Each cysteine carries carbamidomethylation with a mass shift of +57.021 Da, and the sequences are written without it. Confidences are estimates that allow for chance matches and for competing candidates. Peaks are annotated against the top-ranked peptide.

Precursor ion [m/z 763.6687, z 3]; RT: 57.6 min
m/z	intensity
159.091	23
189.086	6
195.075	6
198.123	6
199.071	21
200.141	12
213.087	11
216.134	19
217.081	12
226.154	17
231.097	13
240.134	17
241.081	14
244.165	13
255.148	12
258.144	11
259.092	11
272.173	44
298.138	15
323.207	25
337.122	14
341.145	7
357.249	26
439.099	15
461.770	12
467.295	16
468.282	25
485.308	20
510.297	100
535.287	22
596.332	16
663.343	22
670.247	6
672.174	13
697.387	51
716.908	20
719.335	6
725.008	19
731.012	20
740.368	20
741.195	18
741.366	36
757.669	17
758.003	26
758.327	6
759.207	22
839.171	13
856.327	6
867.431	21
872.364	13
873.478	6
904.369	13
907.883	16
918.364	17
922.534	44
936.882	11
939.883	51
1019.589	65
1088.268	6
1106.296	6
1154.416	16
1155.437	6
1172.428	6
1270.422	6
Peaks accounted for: 510.297 (y9++) | 1019.589 (y9) | 922.534 (y8) | 758.003 (prec-NH3+++) | 731.012 (prec-H3PO4+++) | 757.669 (prec-H2O+++) | 461.770 (y8++)
Sequence: GPT[Phospho]GPAGECS[Phospho]VPPRSAFSAKR (unlikely); or GPTGPAGECSVPPRS[Phospho]AFS[Phospho]AKR (unlikely)
Precursor neutral mass: 2287.984 Da

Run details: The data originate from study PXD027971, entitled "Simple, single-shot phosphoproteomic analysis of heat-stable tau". Organisms in this study: Macaca mulatta and Rattus norvegicus. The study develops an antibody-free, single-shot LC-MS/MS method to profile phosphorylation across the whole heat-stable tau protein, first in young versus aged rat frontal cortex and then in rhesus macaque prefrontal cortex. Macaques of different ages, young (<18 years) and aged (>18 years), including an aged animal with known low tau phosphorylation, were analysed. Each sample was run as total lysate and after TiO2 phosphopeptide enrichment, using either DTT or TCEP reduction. Recorded for this sample: material: dorsolateral prefrontal cortex; time: 28.6 years of age; age group: aged; extract: heat-stable fraction, TiO2 phosphopeptide enrichment. The peptides result from digestion with trypsin. What were the spectra measured on? Q Exactive.